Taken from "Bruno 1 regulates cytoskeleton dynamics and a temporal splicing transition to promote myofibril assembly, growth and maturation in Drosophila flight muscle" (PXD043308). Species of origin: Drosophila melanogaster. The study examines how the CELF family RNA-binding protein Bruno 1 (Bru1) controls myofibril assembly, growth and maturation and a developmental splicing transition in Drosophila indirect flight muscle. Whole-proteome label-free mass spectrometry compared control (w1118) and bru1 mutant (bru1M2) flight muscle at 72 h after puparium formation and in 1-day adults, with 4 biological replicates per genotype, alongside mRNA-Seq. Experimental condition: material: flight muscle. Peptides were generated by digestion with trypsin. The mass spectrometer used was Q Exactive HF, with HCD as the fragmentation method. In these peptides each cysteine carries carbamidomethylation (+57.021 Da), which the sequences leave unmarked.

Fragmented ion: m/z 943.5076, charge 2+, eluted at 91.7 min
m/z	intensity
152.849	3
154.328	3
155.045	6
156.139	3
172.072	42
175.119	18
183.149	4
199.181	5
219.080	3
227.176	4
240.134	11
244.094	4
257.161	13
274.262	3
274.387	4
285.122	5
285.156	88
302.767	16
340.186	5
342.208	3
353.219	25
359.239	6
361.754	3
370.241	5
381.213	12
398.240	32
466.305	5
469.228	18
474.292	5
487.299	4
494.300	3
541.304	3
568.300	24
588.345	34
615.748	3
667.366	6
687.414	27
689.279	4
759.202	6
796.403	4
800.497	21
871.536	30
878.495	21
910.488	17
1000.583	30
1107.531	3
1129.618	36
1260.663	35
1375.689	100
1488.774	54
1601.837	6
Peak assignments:
- y1, 175.12
- y3, 359.24
- y4, 487.30
- y5, 588.35
- y6, 687.41
- y7, 800.50
- y8, 871.54
- y9, 1000.58
- y10, 1129.62
- y11, 1260.66
- y12, 1375.69
- y13, 1488.77
- b2, 172.07
- b3, 285.16
- b4, 398.24
- b2-NH3, 155.05
- b4-NH3, 381.21
- b5-NH3, 494.30
- a3, 257.16
- int(LL-CO), 199.18
- int(LL), 227.18
Peptide: GNLLIDMEEALVTQALR (99%)
Calculated mass: 1884.9979 Da
Precursor mass error: +1.5 ppm
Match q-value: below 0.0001
Precursor neutral mass: 1885.001 Da
Order not fixed by the main ion series: G1-N2, A15-L16